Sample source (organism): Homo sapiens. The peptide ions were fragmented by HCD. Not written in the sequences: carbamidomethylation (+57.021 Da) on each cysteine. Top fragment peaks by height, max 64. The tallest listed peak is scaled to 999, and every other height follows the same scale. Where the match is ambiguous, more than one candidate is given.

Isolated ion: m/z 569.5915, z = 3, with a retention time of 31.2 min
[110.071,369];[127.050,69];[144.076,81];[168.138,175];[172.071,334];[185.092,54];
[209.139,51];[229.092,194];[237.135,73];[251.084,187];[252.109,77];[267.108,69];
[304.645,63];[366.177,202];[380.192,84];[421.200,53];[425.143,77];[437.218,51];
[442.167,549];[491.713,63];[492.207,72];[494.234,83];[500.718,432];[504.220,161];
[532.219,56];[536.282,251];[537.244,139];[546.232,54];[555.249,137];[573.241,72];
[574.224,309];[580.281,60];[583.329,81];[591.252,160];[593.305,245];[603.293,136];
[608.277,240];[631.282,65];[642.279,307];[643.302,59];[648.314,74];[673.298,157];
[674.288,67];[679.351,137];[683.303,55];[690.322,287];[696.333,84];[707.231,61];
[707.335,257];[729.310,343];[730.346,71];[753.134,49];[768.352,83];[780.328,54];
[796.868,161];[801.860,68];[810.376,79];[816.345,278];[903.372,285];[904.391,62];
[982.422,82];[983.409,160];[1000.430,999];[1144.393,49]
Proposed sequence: NGGLEHVPSSSSIHNGD, probability 99%
Modified residues: none
Molecular formula: C69H107N23O28
Theoretical neutral mass: 1705.7656 Da
Intensity explained: 71%
Cleavages seen: 12 of 16
Observed mass: 1705.753 Da
Stretches of unproven order: E5-H6, H14-D17
Marked peaks:
mz,ion
110.071,imm. H
144.076,a2
172.071,b2
185.092,int PS
209.139,int HV-CO
229.092,b3
237.135,int HV
252.109,int HN
267.108,int EH
304.645,b6^2+
366.177,int EHV
380.192,int LEH
425.143,y4-NH3
437.218,b9-H2O^2+
442.167,y4
491.713,y10-H2O^2+
492.207,y10-NH3^2+
500.718,y10^2+
537.244,y5-H2O
555.249,y5
580.281,a6
591.252,b6-NH3
608.277,b6
642.279,y6
674.288,y13-H2O^2+
679.351,a7
683.303,y13^2+
690.322,b7-NH3
707.335,b7
729.310,y7
768.352,y15^2+
796.868,y16^2+
816.345,y8
903.372,y9
982.422,y10-H2O
983.409,y10-NH3
1000.430,y10